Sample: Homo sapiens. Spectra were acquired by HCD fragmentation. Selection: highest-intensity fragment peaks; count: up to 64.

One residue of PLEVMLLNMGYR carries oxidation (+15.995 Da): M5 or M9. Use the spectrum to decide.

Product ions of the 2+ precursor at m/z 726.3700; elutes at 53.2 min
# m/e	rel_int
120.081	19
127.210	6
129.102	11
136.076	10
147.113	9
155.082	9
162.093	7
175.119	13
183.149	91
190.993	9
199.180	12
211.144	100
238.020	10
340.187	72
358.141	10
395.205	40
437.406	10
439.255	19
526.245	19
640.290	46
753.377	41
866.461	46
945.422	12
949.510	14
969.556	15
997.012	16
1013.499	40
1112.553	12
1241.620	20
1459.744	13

The modification resides on M5; written in full, PLEVM[+15.9949]LLNMGYR. Compatible with y5 at 640.290, y6 at 753.377 and y7 at 866.461: M5. Not compatible: M9.

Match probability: 0.99
Ions assigned: 136.076 is Y immonium; 175.119 is y1; 183.149 is a2; 211.144 is b2; 340.187 is b3; 395.205 is y3; 439.255 is b4; 526.245 is y4; 640.290 is y5; 753.377 is y6; 866.461 is y7; 1013.499 is y8; 1112.553 is y9; 1241.620 is y10